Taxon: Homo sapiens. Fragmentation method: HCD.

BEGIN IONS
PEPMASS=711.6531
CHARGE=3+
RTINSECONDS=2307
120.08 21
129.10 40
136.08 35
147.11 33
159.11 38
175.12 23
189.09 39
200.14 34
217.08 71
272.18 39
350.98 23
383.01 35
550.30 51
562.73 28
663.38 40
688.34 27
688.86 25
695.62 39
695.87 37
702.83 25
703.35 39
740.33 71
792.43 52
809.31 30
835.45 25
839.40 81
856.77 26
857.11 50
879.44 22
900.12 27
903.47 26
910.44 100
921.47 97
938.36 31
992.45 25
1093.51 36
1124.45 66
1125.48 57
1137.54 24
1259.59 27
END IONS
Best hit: SVPHNESEDEVAVDMEFAK - 0.90
Calculated monoisotopic mass: 2131.9368 Da; Bonds covered: 5 of 18; Protein: Eukaryotic translation initiation factor 3 subunit F (EIF3F, O00303); Residues: 136-154; Neutral mass: 2131.937 Da
Peak labels: 120.08 -> imm(F), 129.10 -> y1-H2O, 147.11 -> y1, 159.11 -> a2, 200.14 -> y2-H2O, 562.73 -> b10²⁺, 740.33 -> y6, 839.40 -> y7, 910.44 -> y8, 1124.45 -> b10